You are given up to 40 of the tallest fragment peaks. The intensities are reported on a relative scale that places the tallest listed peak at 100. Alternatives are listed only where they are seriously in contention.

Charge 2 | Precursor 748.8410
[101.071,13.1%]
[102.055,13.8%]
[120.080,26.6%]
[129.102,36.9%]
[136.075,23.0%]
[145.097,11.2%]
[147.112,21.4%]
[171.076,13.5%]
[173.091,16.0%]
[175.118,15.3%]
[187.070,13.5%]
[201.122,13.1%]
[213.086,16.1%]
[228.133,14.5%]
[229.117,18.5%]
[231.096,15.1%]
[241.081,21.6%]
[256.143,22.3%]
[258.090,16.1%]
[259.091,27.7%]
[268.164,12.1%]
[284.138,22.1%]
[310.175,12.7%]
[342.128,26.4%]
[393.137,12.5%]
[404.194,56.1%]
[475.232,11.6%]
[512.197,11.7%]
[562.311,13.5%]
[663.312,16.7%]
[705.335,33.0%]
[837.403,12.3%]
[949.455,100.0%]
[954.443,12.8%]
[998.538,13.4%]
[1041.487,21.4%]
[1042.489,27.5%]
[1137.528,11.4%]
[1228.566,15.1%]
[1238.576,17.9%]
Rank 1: EETSTPFGPFPC(cam)K
Confidence: 99%
Mods: carbamidomethylation on C12
Bond coverage: 6 of 12
Source protein: Lethal(2) giant larvae protein homolog 1-like isoform X1 (LOC116296285, A0A6P8I5D4)
Precursor neutral mass: 1495.667 Da
Peptide ends: one end was not made by the enzyme
Order not fixed by the main ion series: S4-T5, P6-F7, G8-F10, P11-C12
Annotated peaks:
[101.071,13.1%] <?>
[102.055,13.8%] <a1>
[120.080,26.6%] <immonium F>
[129.102,36.9%] <y1-H2O>
[136.075,23.0%] <?>
[145.097,11.2%] <?>
[147.112,21.4%] <y1>
[171.076,13.5%] <?>
[173.091,16.0%] <?>
[175.118,15.3%] <?>
[187.070,13.5%] <?>
[201.122,13.1%] <?>
[213.086,16.1%] <?>
[228.133,14.5%] <?>
[229.117,18.5%] <?>
[231.096,15.1%] <a2>
[241.081,21.6%] <b2-H2O>
[256.143,22.3%] <?>
[258.090,16.1%] <internal-PC(cam)>
[259.091,27.7%] <b2>
[268.164,12.1%] <?>
[284.138,22.1%] <?>
[310.175,12.7%] <?>
[342.128,26.4%] <b3-H2O>
[393.137,12.5%] <?>
[404.194,56.1%] <y3>
[475.232,11.6%] <y8++>
[512.197,11.7%] <?>
[562.311,13.5%] <?>
[663.312,16.7%] <?>
[705.335,33.0%] <y6>
[837.403,12.3%] <?>
[949.455,100.0%] <y8>
[954.443,12.8%] <?>
[998.538,13.4%] <?>
[1041.487,21.4%] <?>
[1042.489,27.5%] <?>
[1137.528,11.4%] <y10>
[1228.566,15.1%] <?>
[1238.576,17.9%] <y11>

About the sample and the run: The sample was sourced from Actinia fragacea. Recorded for this sample: extract: SDT buffer protein extract, trypsin digest. Proteins were subjected to digestion with trypsin. Run on Q Exactive HF, fragmented with HCD.